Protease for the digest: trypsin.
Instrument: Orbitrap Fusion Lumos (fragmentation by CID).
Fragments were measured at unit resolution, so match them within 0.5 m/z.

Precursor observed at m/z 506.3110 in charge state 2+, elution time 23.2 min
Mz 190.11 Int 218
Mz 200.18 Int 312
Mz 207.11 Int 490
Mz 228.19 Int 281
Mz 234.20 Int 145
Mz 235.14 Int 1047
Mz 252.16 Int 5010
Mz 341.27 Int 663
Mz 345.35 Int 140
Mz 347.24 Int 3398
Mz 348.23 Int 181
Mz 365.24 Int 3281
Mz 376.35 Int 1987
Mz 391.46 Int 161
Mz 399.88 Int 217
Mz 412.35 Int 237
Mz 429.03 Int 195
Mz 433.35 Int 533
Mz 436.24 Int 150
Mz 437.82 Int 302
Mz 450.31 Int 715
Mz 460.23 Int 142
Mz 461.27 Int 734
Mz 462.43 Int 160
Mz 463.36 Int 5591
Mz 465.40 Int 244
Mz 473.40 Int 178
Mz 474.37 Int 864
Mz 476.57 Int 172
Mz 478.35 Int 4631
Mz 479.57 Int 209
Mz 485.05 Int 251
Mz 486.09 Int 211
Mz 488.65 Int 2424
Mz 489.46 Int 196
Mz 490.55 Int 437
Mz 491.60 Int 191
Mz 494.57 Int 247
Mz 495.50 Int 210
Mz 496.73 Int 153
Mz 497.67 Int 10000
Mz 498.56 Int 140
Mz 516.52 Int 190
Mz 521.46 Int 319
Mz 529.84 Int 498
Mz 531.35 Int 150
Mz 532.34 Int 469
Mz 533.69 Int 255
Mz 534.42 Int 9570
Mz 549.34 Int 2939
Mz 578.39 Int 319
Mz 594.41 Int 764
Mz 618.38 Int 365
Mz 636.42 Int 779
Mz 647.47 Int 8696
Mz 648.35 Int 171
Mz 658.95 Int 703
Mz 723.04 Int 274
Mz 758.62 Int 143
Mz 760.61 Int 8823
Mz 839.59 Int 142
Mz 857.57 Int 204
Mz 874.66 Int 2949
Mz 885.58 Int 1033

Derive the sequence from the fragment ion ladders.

Charge 2+ and m/z 506.3110 put the neutral mass of the precursor at 1010.607 Da.

y-ion series, C-terminus onward, starting at 19.018 (water plus a proton):
y1 376.35: +357.33 = K(+229.16)
y2 463.36: +87.01 = S
y3 534.42: +71.06 = A
y4 647.47: +113.05 = L/I
y5 760.61: +113.14 = L/I
y6 874.66: +114.05 = N
Remaining mass between the last y ion and MH+: 136.95 = H

The b series is read from the N-terminus and starts from a proton (1.007):
b2 252.16: +251.15 = tentatively H + N, order unknown
b3 365.24: +113.08 = L/I
b4 478.35: +113.11 = L/I
b5 549.34: +70.99 = A
b6 636.42: +87.08 = S
From the final b ion to the whole peptide (MH+ minus water): 357.18 = K(+229.16)

The match is HNLLASK(tmt) (calculated mass 1010.608 Da). The mass differences alone cannot distinguish L from I.

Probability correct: 99%
Ion assignments: 235.14 -> b2-17; 252.16 -> b2; 347.24 -> b3-18; 365.24 -> b3; 376.35 -> y1; 437.82 -> y6(2+); 450.31 -> a4; 461.27 -> b4-17; 462.43 -> b4-17 isotope; 463.36 -> y2; 478.35 -> b4; 497.67 -> p-18(2+); 532.34 -> b5-17; 534.42 -> y3; 549.34 -> b5; 618.38 -> b6-18; 636.42 -> b6; 647.47 -> y4; 648.35 -> y4 isotope; 760.61 -> y5; 857.57 -> y6-17; 874.66 -> y6